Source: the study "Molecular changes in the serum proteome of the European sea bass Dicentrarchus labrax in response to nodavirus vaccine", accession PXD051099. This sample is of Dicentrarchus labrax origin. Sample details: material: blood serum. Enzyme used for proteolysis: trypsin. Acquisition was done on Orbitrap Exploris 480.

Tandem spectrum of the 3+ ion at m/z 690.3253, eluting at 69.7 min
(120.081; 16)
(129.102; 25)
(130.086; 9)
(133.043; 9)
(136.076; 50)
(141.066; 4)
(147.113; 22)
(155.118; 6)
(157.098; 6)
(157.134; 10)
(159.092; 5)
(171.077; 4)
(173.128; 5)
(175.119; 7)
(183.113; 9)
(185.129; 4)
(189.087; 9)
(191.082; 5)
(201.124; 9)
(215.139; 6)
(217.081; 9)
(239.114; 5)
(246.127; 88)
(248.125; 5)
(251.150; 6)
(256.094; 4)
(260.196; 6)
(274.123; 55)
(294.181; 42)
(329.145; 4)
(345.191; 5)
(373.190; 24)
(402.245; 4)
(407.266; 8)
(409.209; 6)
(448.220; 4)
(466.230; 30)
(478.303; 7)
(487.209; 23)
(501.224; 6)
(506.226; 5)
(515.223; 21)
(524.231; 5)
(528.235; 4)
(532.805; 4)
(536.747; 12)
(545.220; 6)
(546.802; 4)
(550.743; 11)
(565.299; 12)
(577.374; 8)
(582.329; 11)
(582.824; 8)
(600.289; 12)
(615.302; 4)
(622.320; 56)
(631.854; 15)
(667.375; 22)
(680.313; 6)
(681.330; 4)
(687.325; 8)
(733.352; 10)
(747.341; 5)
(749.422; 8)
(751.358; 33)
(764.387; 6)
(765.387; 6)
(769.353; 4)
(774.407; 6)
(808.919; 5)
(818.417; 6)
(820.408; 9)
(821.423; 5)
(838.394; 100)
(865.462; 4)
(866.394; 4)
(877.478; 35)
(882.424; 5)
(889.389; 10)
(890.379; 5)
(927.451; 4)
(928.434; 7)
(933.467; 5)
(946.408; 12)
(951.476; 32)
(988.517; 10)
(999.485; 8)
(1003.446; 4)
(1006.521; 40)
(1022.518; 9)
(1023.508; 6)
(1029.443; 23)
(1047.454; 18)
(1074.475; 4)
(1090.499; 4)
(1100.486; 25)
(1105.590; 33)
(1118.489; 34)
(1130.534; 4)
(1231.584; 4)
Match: YWHLSSDGTALSEGVGDFK, probability 99%
Mods: none
Chemical formula: C93H133N23O31
Calculated monoisotopic mass: 2067.9538 Da
Bond coverage: 15 of 18
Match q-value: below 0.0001
Protein's organism: Dicentrarchus labrax
Order not fixed by the main ion series: Y1-H3, S6-D7
Peaks accounted for: 120.08: F immonium, 129.10: y1-H2O, 130.09: y1-NH3, 136.08: Y immonium, 147.11: y1, 157.10: internal-GV, 157.13: internal-AL-CO, 159.09: W immonium, 173.13: internal-LS-CO, 183.11: internal-LS-H2O, 185.13: internal-AL, 189.09: internal-SE-CO, 201.12: internal-LS, 217.08: internal-SE, 251.15: internal-HL, 294.18: y2, 329.15: internal-GVGD, 409.21: y3, 448.22: y4-H2O, 466.23: y4, 487.21: b3, 515.22: b9-H2O²⁺, 524.23: b9²⁺, 550.74: b10-H2O²⁺, 565.30: y5, 600.29: b4, 622.32: y6, 687.33: b5, 733.35: y7-H2O, 751.36: y7, 838.39: y8, 889.39: b7, 933.47: y9-H2O, 946.41: b8, 951.48: y9, 1022.52: y10, 1029.44: b9-H2O, 1047.45: b9, 1090.50: a10, 1100.49: b10-H2O, 1118.49: b10, 1231.58: b11
Likely also present: C[Carbamidomethyl]LVEGAGDVAFIK/2 at m/z 689.85, with 260.20: y2, 274.12: b2, 373.19: b3, 407.27: y3, 478.30: y4, 577.37: y5, 749.42: y7, 877.48: y9, 1006.52: y10, 1105.59: y11